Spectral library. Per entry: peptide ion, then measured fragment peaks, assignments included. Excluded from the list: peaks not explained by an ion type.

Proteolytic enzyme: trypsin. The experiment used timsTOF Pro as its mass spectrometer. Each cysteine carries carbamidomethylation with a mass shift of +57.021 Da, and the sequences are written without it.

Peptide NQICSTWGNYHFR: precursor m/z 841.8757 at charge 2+
226.079 38 b2-NH3
243.106 146 b2
339.162 41 b3-NH3
356.191 112 b3
459.244 57 y3
499.194 21 b4-NH3
516.222 90 b4
603.256 25 b5
622.306 51 y4
686.284 63 b6-H2O
736.347 68 y5
793.369 386 y6
832.865 130 precursor-H2O 2+
872.361 20 b7-H2O
962.420 19 y7-NH3
979.449 256 y7
1080.497 183 y8
1167.525 294 y9
1310.529 32 y10-NH3
1327.557 487 y10
1423.609 36 y11-NH3
1440.639 279 y11
1550.676 107 y12-H2O
1568.699 80 y12
1682.739 999 precursor
Confidence: almost certain, 99%

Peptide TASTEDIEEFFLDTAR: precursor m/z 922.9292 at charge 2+
343.159 67 b4-H2O
346.120 46 int TED
347.201 171 y3
433.153 248 int STED
459.206 53 int TEDI
462.227 394 y4
472.201 160 b5-H2O
490.211 121 b5
575.311 468 y5
587.232 283 b6-H2O
605.239 506 b6
690.330 129 a7
700.312 259 b7-H2O
718.321 281 b7
722.379 787 y6
827.880 59 y14-H2O 2+
829.354 101 b8-H2O
847.365 210 b8
869.447 712 y7
958.393 102 b9-H2O
976.404 140 b9
998.489 710 y8
1105.462 63 b10-H2O
1109.525 82 y9-H2O
1123.469 95 b10
1127.532 999 y9
1240.617 273 y10
1270.542 58 b11
1355.642 361 y11
1484.684 135 y12
1567.731 43 y13-H2O
1585.735 95 y13
1672.759 384 y14
1743.802 58 y15
1844.844 760 precursor
Confidence: almost certain, 99%